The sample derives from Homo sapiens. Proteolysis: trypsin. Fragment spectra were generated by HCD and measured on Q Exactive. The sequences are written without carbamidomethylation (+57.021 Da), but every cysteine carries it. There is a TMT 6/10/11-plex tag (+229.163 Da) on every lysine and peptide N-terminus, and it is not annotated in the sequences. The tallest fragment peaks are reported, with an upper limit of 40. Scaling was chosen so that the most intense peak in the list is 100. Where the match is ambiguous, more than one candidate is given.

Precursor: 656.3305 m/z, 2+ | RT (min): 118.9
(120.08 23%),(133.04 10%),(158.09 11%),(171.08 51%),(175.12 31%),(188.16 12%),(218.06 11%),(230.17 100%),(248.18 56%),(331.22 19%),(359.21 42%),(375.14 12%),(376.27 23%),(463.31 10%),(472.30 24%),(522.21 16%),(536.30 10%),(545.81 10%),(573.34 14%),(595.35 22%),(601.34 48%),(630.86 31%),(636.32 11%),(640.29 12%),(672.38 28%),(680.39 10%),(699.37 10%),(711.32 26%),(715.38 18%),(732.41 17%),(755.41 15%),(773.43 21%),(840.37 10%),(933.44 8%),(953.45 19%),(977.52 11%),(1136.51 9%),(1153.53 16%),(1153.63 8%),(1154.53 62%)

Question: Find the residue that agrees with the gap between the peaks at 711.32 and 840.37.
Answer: The step is 129.05; glutamate (E) has residue mass 129.04 and matches it.

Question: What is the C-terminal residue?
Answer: Arginine (R).

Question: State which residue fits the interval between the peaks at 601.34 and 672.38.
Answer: The distance between the peaks is 71.04, which fits the residue mass of alanine (A), 71.04.

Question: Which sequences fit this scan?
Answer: ELEATFGCR, confident

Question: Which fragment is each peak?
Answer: 230.17 [intact tag]; 601.34 [b(3)]; 359.21 [b(1)]; 175.12 [y(1)]; 672.38 [b(4)]; 711.32 [y(6)]; 472.30 [b(2)]; 120.08 [imm F]; 773.43 [b(5)]; 953.45 [y(8)]; 331.22 [a(1)]; 522.21 [y(4)-NH3]; 755.41 [b(5)-H2O]; 573.34 [a(3)]; 375.14 [y(3)-NH3]; 640.29 [y(5)]; 158.09 [y(1)-NH3]; 977.52 [b(7)]; 218.06 [int GC]; 840.37 [y(7)]; 133.04 [imm C(cam)]

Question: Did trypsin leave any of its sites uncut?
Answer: Zero.

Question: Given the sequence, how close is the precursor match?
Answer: The m/z calculates to 656.3319, so the error is -2.1 ppm.

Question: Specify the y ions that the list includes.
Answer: y1, y5, y6, y7 and y8.

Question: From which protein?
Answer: NACHT, LRR and PYD domains-containing protein 2 (NLRP2, Q9NX02), residues 568 to 576; it is shared, with other genes numbering 1.